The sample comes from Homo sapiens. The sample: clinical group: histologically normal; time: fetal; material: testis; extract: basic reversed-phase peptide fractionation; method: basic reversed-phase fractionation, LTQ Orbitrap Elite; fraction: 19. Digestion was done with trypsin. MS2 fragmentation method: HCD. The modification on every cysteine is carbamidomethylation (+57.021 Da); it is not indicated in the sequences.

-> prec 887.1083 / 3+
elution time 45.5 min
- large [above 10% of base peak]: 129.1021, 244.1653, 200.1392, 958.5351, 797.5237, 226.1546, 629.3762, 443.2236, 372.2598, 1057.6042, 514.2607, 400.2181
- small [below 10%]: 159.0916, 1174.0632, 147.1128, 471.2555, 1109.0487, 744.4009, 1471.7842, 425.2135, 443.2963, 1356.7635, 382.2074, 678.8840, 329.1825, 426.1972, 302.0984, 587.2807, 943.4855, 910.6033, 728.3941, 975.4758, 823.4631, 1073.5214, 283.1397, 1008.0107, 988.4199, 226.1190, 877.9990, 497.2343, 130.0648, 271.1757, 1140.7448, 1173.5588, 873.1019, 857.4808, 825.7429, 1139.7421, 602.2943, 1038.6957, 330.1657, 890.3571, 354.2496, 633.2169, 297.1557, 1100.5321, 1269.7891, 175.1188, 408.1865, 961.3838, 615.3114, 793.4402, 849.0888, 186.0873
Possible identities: {"[+43.0058]-AAKEAMEDGEIDGNKVTLDWAKPK": "confident, 99%"}
Bond coverage: 18 of 23 | Protein match: Nucleolin (NCL, P19338) | Measured neutral mass: 2658.303 Da
Annotated peaks: 129.1021 y1-18, 244.1653 y2, 200.1392 internal AK, 958.5351 y8, 226.1546 y2-18, 629.3762 y5, 443.2236 b4, 372.2598 y3, 1057.6042 y9, 514.2607 b5, 400.2181 internal AKEA, 159.0916 immonium W, 1174.0632 y21^2 M+1, 147.1128 y1, 471.2555 y8-17^2, 1109.0487 y20^2, 744.4009 y6, 1471.7842 y13, 425.2135 b4-18, 443.2963 y4, 1356.7635 y12, 678.8840 y12^2, 329.1825 internal AKE, 426.1972 b4-17, 302.0984 internal EDG, 943.4855 y17^2, 1073.5214 y19^2, 1008.0107 y18^2, 497.2343 b5-17, 1173.5588 y21^2, 857.4808 y7, 330.1657 internal TLD, 354.2496 y3-18, 297.1557 b3-17, 1100.5321 y20-17^2, 849.0888 y23^3, 186.0873 b2